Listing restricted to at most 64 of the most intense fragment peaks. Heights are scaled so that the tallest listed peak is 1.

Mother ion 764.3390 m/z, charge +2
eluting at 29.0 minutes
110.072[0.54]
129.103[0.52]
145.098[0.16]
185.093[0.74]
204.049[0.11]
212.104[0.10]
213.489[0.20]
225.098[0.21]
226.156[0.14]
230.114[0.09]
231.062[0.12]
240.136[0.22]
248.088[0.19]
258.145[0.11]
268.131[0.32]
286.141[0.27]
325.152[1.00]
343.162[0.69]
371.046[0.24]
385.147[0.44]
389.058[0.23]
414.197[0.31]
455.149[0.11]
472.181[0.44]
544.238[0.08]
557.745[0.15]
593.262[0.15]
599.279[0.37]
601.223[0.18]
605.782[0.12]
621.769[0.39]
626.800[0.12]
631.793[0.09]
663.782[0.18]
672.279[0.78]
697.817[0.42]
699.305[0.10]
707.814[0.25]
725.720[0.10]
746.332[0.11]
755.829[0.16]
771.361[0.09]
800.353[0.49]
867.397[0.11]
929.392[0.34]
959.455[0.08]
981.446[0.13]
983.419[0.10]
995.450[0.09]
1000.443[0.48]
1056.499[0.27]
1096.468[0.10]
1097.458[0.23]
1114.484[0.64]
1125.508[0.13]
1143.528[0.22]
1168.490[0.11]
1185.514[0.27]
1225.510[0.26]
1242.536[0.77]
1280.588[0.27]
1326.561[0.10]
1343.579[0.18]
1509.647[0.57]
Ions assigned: y2 at 248.088, y3 at 385.147, y4 at 472.181, y5 at 601.223, y7 at 800.353, y8 at 929.392, y9 at 1000.443, y10 at 1114.484, y10²⁺ at 557.745, y11 at 1185.514, y11²⁺ at 593.262, y12 at 1242.536, y12²⁺ at 621.769, y13 at 1343.579, y14²⁺ at 707.814, b2 at 185.093, b3 at 286.141, b4 at 343.162, b5 at 414.197, b7 at 599.279, b11 at 1056.499, b12 at 1143.528, b13 at 1280.588, b14²⁺ at 697.817, y2-NH3 at 231.062, y4-NH3 at 455.149, y9-NH3 at 983.419, y10-H2O at 1096.468, y10-NH3 at 1097.458, y11-NH3 at 1168.490, y12-NH3 at 1225.510, y13-NH3 at 1326.561, y13-NH3²⁺ at 663.782, y14-NH3²⁺ at 699.305, b3-H2O at 268.131, b4-H2O at 325.152, b12-H2O at 1125.508, b13-H2O²⁺ at 631.793, a3 at 258.145, prec-NH3²⁺ at 755.829, ATG-H2O internal at 212.104, SH internal at 225.098, ATG internal at 230.114, immonium H at 110.072
Rank 1: [Acetyl]-AATGANAEKAESHND (99%)
Modified residues: acetylation on the N-terminus; Mass error: +2.4 ppm; Matched intensity: 76%; Cleavages seen: 13 of 14; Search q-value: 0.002

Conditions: Sample origin: Homo sapiens. Sample details: extract: MHC class I immunoprecipitated peptides. These peptides were analyzed without prior protease digestion. Instrument: orbitrap.